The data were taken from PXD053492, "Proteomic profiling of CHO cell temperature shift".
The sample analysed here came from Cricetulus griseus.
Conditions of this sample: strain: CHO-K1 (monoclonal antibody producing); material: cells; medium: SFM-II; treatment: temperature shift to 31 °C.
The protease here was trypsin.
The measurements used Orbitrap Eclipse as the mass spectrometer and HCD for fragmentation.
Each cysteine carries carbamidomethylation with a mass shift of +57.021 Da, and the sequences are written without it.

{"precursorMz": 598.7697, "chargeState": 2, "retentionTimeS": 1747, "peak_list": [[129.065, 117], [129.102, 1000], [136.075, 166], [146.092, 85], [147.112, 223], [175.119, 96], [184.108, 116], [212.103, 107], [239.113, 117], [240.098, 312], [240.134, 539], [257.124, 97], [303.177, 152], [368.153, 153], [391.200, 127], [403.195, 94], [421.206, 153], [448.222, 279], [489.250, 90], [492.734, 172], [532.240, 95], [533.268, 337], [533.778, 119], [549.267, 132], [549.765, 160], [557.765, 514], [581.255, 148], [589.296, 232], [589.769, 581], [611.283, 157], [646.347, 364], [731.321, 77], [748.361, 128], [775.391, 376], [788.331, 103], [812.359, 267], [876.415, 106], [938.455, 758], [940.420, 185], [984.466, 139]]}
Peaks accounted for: 129.102: y1-H2O, 136.075: Y immonium, 147.112: y1, 239.113: b2-H2O, 240.098: b2-NH3, 257.124: b2, 368.153: b3-NH3, 391.200: y3, 448.222: y4, 589.769: precursor-H2O^2+, 611.283: y5, 748.361: y7-CH4SO, 788.331: b7-H2O, 812.359: y7, 876.415: y8-CH4SO, 940.420: y8
Suggested sequence: QQQSNYGPM[Oxidation]K
Probability correct: 0.95
Other candidates: none
Elemental formula: C49H77N15O18S
Calculated monoisotopic mass: 1195.5292 Da
Intensity explained: 44%
Bond coverage: 6 of 9
Neutral mass: 1195.525 Da
Cleavage: one end was not made by the enzyme